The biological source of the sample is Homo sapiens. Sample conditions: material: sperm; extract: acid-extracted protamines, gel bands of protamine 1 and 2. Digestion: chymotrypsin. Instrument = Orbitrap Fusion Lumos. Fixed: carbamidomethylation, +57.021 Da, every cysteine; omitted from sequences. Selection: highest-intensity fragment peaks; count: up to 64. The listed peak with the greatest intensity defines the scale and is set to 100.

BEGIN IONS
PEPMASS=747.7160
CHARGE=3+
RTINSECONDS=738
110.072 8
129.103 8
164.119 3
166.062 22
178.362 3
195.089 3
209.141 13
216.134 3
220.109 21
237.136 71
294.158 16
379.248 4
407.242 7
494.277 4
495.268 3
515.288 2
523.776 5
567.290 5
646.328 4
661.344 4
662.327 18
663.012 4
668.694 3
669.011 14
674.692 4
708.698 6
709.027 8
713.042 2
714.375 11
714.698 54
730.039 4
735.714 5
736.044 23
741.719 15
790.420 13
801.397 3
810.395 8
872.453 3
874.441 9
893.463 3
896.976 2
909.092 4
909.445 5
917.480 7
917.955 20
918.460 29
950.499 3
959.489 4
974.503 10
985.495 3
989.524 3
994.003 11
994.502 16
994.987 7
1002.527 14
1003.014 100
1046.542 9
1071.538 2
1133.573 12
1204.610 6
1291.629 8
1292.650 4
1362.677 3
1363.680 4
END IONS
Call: VHGLSKEQASASGAQKGRTQGGS, probability 0.99
Chemical formula: C90H153N33O34
Calculated mass: 2240.1258 Da
Error: +0.2 ppm
Bond coverage: 15 of 22
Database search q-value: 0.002
Source protein: Semenogelin-2 (SEMG2, Q02383)
Location: 168-190
Measured neutral mass: 2240.126 Da
Order taken from the database: E7-Q8, A14-Q15, G17-R18, T19-S23
Identified fragments: y21++ = 1003.01; b2 = 237.14; y22+++ = 714.70; y19++ M+1 = 918.46; y19++ = 917.96; y7 = 662.33; b3 = 294.16; y21-NH3++ = 994.50; p-H2O+++ = 741.72; b20-H2O++ = 1002.53; y21+++ = 669.01; y8 = 790.42; a2 = 209.14; y12 = 1133.57; y21-H2O++ = 994.00; y20++ = 974.50; y18++ = 874.44; y11 = 1046.54; imm. H = 110.07; y14 = 1291.63; y17++ = 810.40; b4 = 407.24; y21-NH3++ M+1 = 994.99; y13 = 1204.61; y11++ = 523.78; y19-NH3++ = 909.45; y12++ = 567.29; y14++ = 646.33; a4 = 379.25; y14 M+1 = 1292.65; b5 = 494.28; y15 M+1 = 1363.68; y17-H2O++ = 801.40; y10 = 989.52; y15 = 1362.68; int. SK = 216.13; int. HG = 195.09; b9 = 950.50; y10++ = 495.27; b18++ = 896.98; y22++ = 1071.54